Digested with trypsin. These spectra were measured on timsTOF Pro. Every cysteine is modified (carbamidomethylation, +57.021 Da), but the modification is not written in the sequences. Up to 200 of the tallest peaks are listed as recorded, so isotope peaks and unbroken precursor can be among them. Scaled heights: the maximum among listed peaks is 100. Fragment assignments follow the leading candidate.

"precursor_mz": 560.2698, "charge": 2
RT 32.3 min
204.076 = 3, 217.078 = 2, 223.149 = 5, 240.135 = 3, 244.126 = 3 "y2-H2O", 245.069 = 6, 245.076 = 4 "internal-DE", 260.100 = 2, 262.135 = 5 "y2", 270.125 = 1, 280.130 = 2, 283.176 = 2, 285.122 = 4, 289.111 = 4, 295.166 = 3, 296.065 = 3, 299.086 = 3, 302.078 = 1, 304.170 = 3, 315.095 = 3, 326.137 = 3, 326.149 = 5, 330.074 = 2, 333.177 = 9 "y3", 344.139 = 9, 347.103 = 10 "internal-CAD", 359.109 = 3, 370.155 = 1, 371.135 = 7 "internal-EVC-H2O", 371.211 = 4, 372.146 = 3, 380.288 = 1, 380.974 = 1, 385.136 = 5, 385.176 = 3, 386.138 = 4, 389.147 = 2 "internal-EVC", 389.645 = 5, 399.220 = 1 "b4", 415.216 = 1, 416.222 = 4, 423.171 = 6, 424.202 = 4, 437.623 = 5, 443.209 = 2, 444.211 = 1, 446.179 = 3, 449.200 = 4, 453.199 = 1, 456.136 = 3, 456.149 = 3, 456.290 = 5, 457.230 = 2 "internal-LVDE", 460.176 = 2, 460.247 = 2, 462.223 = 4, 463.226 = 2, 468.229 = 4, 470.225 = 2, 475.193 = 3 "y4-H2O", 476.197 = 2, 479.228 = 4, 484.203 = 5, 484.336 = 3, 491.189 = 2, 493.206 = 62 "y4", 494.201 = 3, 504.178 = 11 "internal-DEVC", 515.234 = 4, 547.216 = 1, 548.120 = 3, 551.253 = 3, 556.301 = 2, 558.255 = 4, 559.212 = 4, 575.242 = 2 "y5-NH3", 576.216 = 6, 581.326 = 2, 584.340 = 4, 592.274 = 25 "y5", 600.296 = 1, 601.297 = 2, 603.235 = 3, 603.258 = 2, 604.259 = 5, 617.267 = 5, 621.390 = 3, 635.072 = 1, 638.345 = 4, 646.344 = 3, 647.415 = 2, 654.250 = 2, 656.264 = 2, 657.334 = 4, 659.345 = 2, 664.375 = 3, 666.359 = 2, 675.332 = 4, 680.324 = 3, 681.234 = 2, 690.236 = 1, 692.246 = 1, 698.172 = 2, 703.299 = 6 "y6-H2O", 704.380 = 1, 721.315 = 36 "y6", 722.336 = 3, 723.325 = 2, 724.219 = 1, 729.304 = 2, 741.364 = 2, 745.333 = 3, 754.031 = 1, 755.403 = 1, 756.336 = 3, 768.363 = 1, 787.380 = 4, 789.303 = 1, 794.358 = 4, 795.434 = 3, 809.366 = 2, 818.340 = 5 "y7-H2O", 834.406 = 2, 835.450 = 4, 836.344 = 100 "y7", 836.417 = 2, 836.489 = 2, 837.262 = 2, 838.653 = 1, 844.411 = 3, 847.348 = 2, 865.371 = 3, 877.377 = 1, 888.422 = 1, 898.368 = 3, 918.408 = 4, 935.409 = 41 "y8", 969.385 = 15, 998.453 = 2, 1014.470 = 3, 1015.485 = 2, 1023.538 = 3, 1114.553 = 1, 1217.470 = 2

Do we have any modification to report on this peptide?
No, there is none to report.

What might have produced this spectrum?
ALVDEVCADK
ID confidence: 0.99

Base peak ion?
The ion y7 accounts for m/z 836.344: the last 7 residues (DEVCADK), charge 1+.